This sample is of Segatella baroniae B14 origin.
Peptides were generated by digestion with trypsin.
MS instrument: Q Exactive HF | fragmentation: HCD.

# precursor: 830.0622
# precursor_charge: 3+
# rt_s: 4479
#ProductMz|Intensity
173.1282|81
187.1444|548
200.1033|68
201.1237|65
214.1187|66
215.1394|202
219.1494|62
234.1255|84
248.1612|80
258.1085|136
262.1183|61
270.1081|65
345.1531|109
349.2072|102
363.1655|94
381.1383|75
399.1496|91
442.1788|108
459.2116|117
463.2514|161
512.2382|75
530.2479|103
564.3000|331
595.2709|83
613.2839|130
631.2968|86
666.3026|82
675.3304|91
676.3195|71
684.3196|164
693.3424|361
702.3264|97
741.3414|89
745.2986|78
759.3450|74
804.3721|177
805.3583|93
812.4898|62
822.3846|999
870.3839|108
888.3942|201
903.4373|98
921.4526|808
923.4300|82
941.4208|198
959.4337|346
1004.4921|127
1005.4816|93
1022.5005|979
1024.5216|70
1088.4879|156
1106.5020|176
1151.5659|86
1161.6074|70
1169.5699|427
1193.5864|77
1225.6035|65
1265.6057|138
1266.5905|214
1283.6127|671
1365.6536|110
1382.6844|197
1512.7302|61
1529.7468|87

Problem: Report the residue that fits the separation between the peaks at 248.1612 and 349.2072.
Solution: Subtraction gives 101.0460, which matches the residue mass of threonine (T) (101.0477).

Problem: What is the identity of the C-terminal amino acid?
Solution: It is lysine (K).

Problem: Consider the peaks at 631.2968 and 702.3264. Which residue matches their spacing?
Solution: The two peaks differ by 71.0296; this matches alanine (A), residue mass 71.0371.

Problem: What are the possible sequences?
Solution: TLEDATAGEAFVNFTVEETNTTK [0.99]

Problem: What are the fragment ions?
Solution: 822.3846 (y7), 1022.5005 (y9), 921.4526 (y8), 1283.6127 (y11), 187.1444 (a2), 1169.5699 (y10), 693.3424 (y6), 959.4337 (b10), 564.3000 (y5), 1266.5905 (y11-NH3), 215.1394 (b2), 888.3942 (b9), 941.4208 (b10-H2O), 1382.6844 (y12), 804.3721 (y7-H2O), 1106.5020 (b11), 684.3196 (b7-H2O), 463.2514 (y4), 1088.4879 (b11-H2O), 1265.6057 (y11-H2O), 258.1085 (internal AGE), 613.2839 (b6-H2O), 1004.4921 (y9-H2O), 459.2116 (b4), 1365.6536 (y12-NH3), 345.1531 (internal NFT-H2O), 870.3839 (b9-H2O), 530.2479 (b5), 349.2072 (y3), 903.4373 (y8-H2O), 702.3264 (b7), 363.1655 (internal NFT), 805.3583 (y7-NH3), 1005.4816 (y9-NH3), 675.3304 (y6-H2O), 741.3414 (b8-H2O), 1529.7468 (y13), 631.2968 (b6), 1151.5659 (y10-H2O), 234.1255 (internal NF-CO), 173.1282 (internal TV-CO), 248.1612 (y2), 512.2382 (b5-H2O), 676.3195 (y6-NH3), 214.1187 (internal VN), 201.1237 (internal TV), 1512.7302 (y13-NH3), 262.1183 (internal NF)